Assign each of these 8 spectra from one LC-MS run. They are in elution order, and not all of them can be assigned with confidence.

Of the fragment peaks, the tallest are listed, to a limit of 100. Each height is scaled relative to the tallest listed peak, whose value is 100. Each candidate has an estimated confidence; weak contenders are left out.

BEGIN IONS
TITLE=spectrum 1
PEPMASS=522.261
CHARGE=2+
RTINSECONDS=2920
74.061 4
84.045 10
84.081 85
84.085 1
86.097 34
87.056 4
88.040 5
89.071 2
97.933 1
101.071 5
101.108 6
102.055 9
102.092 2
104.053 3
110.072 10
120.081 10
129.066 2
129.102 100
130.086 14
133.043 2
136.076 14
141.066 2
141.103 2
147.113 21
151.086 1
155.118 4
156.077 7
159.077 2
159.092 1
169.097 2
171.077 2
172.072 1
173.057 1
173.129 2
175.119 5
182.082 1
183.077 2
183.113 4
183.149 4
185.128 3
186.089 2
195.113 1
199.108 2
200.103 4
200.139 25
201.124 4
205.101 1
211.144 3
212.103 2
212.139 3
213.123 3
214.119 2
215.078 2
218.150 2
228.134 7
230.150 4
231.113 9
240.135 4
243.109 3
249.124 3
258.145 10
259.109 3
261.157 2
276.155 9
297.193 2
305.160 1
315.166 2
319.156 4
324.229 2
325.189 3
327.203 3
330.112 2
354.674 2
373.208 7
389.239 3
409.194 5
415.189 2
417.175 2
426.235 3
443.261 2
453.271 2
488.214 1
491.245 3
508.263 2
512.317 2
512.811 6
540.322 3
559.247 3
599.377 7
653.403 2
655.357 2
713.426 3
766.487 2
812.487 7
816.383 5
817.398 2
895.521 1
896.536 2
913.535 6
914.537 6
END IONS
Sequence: NISAVAASSSH
Conf.: 0.65
Alternatives: none
Assignments: 86.097 is imm(L/I), 87.056 is a1, 110.072 is imm(H), 156.077 is y1, 200.139 is a2, 228.134 is b2, 243.109 is y2, 315.166 is b3, 417.175 is y4, 488.214 is y5, 559.247 is y6, 816.383 is y9

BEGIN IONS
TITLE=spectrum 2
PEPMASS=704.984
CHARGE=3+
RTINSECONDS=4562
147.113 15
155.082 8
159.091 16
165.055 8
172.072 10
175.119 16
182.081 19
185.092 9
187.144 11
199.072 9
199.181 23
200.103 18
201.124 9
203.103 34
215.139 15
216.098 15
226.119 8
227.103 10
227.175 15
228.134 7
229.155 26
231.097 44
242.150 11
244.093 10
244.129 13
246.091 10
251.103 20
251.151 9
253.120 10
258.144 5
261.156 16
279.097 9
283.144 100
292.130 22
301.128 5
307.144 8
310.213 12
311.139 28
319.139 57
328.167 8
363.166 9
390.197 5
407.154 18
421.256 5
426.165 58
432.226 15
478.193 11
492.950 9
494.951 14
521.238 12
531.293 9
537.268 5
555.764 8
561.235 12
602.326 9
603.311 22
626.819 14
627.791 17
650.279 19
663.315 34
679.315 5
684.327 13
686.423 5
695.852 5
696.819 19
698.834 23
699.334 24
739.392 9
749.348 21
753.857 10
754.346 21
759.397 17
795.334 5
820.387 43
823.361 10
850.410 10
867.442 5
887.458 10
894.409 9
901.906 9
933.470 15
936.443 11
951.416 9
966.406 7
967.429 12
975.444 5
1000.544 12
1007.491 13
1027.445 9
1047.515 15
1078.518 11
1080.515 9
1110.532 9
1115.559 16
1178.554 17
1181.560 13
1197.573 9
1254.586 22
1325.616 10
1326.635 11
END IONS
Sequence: YFDYQAAGSGGEQHAVIHY
Conf.: 0.99
Alternatives: none
PTMs: none; Formula: C96H129N25O30; Cleavage: one end was not made by the enzyme
Assignments: 182.081 is y1, 200.103 is internal AAG, 216.098 is internal AGS, 244.093 is internal GGE, 283.144 is a2, 301.128 is y2-H2O, 311.139 is b2, 319.139 is y2, 363.166 is internal YQA, 407.154 is internal DYQ, 421.256 is internal HAVI, 426.165 is b3, 432.226 is y3, 478.193 is internal DYQA, 531.293 is y4, 555.764 is y10 2+, 602.326 is y5, 627.791 is y12 2+, 663.315 is y13 2+, 698.834 is y14 2+, 699.334 is y14 2+ 13C, 739.392 is y6, 753.857 is y15-H2O 2+, 754.346 is y15-NH3 2+, 850.410 is y7-NH3, 867.442 is y7, 901.906 is y17 2+, 975.444 is y18 2+, 1110.532 is y10, 1197.573 is y11, 1254.586 is y12, 1325.616 is y13

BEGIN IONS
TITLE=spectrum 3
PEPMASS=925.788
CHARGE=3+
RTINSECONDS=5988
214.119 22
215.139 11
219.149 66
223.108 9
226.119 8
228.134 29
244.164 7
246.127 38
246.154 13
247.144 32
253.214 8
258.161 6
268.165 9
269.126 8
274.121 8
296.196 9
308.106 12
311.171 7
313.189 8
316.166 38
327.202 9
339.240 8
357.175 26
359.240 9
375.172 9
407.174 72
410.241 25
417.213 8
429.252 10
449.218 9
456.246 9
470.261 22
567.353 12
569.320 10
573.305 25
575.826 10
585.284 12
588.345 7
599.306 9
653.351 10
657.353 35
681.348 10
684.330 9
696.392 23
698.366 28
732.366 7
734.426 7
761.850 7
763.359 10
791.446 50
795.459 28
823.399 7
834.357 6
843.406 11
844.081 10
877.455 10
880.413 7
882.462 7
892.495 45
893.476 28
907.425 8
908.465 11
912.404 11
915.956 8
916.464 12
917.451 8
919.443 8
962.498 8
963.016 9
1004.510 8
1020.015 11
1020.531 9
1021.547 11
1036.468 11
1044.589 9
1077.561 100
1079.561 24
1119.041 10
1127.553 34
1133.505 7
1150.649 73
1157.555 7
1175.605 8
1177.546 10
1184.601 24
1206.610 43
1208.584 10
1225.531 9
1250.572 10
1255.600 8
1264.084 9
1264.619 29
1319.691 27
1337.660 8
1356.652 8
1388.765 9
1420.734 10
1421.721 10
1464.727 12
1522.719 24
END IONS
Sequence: VFC(cam)ITDDKMDKTLEGQTGFVEIAR picked at isotope +2
Conf.: 0.99
Alternatives: none
PTMs: carbamidomethylation on C3; Formula: C120H193N31O40S2
Assignments: 219.149 is a2, 246.154 is y2, 247.144 is b2, 359.240 is y3, 375.172 is internal C(cam)IT, 407.174 is b3, 734.426 is y6, 791.446 is y7, 892.495 is y8, 919.443 is p-NH3 3+, 1020.531 is y9, 1077.561 is y10, 1119.041 is y20-NH3 2+, 1127.553 is y20 2+, 1175.605 is y21-NH3 2+, 1206.610 is y11, 1225.531 is b10, 1255.600 is b22-H2O 2+, 1264.619 is b22 2+, 1319.691 is y12, 1337.660 is y23 2+, 1420.734 is y13

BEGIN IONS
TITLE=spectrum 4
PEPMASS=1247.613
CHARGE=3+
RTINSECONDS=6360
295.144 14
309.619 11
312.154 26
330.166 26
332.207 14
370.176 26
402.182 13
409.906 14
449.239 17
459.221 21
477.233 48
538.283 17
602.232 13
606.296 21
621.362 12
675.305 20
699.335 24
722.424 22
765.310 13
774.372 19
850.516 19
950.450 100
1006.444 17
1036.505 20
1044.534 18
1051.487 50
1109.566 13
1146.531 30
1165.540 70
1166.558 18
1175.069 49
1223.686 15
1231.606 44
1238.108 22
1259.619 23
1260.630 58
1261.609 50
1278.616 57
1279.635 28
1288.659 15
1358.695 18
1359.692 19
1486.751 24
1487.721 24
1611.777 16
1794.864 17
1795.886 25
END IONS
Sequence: HLVTGLTKPEFC(cam)Q(deam)VTTEEYNILNTPEGEIYDK picked at isotope +1
Conf.: 0.75
Alternatives: HLVTGLTKPEFC(cam)QVTTEEYN(deam)ILNTPEGEIYDK picked at isotope +1, probability 0.10
Assignments for the first candidate: 312.154 is internal Q(deam)VT-H2O, 330.166 is internal Q(deam)VT, 332.207 is b3-H2O, 538.283 is y4, 621.362 is b6, 722.424 is b7, 850.516 is b8, 950.450 is y8, 1036.505 is b18 2+, 1051.487 is y9, 1165.540 is y10, 1166.558 is b20-NH3 2+, 1175.069 is b20 2+, 1223.686 is b11, 1231.606 is b21 2+, 1260.630 is y11-H2O, 1261.609 is y11-NH3, 1278.616 is y11, 1279.635 is b22-NH3 2+, 1487.721 is y13-H2O, 1795.886 is b16-H2O

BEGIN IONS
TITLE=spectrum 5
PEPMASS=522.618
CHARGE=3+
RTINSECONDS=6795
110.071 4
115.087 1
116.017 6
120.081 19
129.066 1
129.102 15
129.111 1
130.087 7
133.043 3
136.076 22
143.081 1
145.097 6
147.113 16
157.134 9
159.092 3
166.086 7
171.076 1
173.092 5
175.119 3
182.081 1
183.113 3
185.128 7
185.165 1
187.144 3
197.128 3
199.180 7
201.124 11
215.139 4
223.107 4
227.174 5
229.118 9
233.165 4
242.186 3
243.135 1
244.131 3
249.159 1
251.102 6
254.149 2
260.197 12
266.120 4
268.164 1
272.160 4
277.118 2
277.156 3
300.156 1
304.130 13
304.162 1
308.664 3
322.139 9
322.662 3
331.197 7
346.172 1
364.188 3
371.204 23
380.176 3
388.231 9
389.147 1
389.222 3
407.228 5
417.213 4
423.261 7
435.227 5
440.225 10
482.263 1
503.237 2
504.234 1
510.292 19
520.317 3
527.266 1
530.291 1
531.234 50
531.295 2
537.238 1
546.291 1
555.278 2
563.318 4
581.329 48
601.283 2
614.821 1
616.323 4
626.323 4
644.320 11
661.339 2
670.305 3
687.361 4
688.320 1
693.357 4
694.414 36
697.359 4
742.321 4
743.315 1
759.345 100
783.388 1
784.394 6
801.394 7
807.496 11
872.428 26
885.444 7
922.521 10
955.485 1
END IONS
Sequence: RVDC(cam)LDILASYLK
Conf.: 0.99
Alternatives: none
PTMs: carbamidomethylation on C4; Formula: C69H116N18O21S
Assignments: 120.081 is b2-NH3 2+, 129.102 is y1-H2O, 129.111 is a1, 130.087 is y1-NH3, 133.043 is imm(C(cam)), 136.076 is imm(Y), 147.113 is y1, 157.134 is internal LA-CO, 185.128 is internal LA, 199.180 is internal IL-CO, 201.124 is internal LD-CO, 223.107 is internal SY-CO, 227.174 is internal IL, 229.118 is internal LD, 242.186 is y2-H2O, 249.159 is internal YL-CO, 251.102 is internal SY, 254.149 is internal LAS-H2O, 260.197 is y2, 266.120 is b4 2+, 272.160 is internal LAS, 277.156 is internal YL, 304.130 is internal ASY-H2O, 322.139 is internal ASY, 322.662 is b5 2+, 364.188 is internal SYL, 371.204 is b3, 380.176 is b6 2+, 389.147 is internal DC(cam)L, 423.261 is y3, 435.227 is internal LASY, 503.237 is a4, 510.292 is y4, 531.234 is b4, 563.318 is y5-H2O, 581.329 is y5, 616.323 is a5, 644.320 is b5, 694.414 is y6, 742.321 is b6-NH3, 759.345 is b6, 807.496 is y7, 872.428 is b7, 922.521 is y8

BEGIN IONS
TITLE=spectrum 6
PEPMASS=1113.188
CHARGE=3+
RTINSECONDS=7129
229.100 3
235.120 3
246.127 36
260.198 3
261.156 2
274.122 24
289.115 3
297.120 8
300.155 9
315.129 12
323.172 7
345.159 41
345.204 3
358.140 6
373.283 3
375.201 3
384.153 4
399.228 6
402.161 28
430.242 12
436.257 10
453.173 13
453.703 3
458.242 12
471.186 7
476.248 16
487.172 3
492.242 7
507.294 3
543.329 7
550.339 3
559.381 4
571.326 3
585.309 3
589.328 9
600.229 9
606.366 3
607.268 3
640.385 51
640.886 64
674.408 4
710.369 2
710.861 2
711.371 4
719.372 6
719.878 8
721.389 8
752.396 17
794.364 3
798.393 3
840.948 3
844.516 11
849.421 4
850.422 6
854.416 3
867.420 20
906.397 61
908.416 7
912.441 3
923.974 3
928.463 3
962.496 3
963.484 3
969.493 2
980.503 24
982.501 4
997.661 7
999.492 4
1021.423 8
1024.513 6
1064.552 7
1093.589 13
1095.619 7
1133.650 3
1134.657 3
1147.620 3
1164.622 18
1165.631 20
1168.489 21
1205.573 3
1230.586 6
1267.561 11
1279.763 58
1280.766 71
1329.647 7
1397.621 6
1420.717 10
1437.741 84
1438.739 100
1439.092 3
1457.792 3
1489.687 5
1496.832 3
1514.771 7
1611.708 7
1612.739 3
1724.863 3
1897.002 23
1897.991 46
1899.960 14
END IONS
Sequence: GIEVWDLNPEDKSQINTEVFDPAMDTSER picked at isotope +2
Conf.: 0.85
Alternatives: none
PTMs: none; Formula: C143H219N37O53S
Assignments: 300.155 is b3, 399.228 is b4, 453.703 is y8 2+, 492.242 is y4, 585.309 is b5, 607.268 is y5, 854.416 is b15-NH3 2+, 906.397 is y8, 1021.423 is y9, 1024.513 is b9, 1168.489 is y10, 1267.561 is y11, 1611.708 is y14, 1724.863 is b15

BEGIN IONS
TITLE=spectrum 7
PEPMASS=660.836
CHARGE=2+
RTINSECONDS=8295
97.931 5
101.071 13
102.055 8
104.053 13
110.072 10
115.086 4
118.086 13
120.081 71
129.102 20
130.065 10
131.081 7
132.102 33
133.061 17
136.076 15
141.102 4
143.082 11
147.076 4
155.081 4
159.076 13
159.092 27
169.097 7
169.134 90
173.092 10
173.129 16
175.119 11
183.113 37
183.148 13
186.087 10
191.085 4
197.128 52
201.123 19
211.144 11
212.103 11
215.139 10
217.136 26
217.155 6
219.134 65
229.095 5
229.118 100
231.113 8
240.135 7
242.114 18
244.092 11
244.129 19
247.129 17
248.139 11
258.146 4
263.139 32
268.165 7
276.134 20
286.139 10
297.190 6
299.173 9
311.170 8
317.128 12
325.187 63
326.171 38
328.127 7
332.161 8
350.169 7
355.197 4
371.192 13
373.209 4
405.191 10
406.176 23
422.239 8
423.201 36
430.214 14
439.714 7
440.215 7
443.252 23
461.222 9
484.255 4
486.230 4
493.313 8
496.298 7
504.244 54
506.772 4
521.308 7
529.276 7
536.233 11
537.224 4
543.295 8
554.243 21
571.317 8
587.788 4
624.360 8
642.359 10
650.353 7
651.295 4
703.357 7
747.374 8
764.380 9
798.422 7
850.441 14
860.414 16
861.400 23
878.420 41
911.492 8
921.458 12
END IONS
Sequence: QFFMPLNPVEV
Conf.: 0.99
Alternatives: none
PTMs: none; Formula: C63H93N13O16S; Cleavage: one end was not made by the enzyme
Assignments: 101.071 is a1, 102.055 is imm(E), 104.053 is imm(M), 118.086 is y1, 120.081 is imm(F), 229.118 is y2-H2O, 247.129 is y2, 248.139 is a2, 276.134 is b2, 311.170 is internal NPV, 325.187 is internal PLN, 326.171 is internal PVE, 405.191 is b3-H2O, 406.176 is b3-NH3, 422.239 is internal PLNP, 423.201 is b3, 440.215 is internal NPVE, 443.252 is y4, 521.308 is internal PLNPV, 536.233 is b4-H2O, 554.243 is b4, 650.353 is internal PLNPVE, 651.295 is b5, 764.380 is b6, 860.414 is b7-H2O, 861.400 is b7-NH3, 878.420 is b7

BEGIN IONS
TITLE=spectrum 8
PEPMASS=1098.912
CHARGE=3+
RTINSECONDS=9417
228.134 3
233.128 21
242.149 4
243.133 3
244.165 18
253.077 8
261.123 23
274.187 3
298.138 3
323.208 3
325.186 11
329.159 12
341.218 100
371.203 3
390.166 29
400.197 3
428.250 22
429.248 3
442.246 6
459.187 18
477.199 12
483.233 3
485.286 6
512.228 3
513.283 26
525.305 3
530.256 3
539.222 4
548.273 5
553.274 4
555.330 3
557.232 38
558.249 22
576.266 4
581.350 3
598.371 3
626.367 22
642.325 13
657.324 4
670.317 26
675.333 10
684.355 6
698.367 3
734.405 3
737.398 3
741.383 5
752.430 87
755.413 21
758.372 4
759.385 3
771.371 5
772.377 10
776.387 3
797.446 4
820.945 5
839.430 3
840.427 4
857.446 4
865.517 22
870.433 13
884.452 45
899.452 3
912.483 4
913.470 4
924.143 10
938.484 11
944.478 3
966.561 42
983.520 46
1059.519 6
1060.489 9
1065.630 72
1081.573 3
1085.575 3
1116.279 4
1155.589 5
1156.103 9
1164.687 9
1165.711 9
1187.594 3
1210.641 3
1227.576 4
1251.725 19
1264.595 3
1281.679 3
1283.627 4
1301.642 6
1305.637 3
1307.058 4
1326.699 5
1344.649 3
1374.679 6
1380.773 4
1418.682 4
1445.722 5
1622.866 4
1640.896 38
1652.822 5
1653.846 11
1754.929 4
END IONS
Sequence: AAWLALEEVPTGWDIPYESVVTLPNLSPPK picked at isotope +2
Conf.: 0.99
Alternatives: none
PTMs: none; Formula: C155H234N34O45
Assignments: 228.134 is internal NL, 233.128 is internal PY-CO, 243.133 is internal LE, 244.165 is y2, 261.123 is internal PY, 323.208 is y3-H2O, 325.186 is internal LPN, 329.159 is b3, 341.218 is y3, 390.166 is internal PYE, 428.250 is y4, 442.246 is b4, 477.199 is internal PYES, 485.286 is a5, 513.283 is b5, 557.232 is internal PTGWD, 576.266 is internal PYESV, 598.371 is a6, 626.367 is b6, 670.317 is internal PTGWDI, 675.333 is internal PYESVV, 737.398 is b7-H2O, 752.430 is y7, 755.413 is b7, 820.945 is y15 2+, 865.517 is y8, 884.452 is b8, 966.561 is y9, 983.520 is b9, 1065.630 is y10, 1155.589 is y21 2+, 1164.687 is y11, 1251.725 is y12, 1380.773 is y13, 1622.866 is y15-H2O, 1640.896 is y15, 1652.822 is b15

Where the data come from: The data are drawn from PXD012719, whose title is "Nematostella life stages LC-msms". Sampled organism(s): Nematostella vectensis. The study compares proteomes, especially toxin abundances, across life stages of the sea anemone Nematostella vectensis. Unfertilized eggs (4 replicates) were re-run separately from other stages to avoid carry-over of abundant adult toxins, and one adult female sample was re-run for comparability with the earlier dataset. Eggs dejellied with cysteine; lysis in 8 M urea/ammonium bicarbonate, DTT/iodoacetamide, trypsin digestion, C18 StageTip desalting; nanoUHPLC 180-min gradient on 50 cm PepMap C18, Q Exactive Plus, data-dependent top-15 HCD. Protease for the digest: trypsin. Fragmentation method: HCD.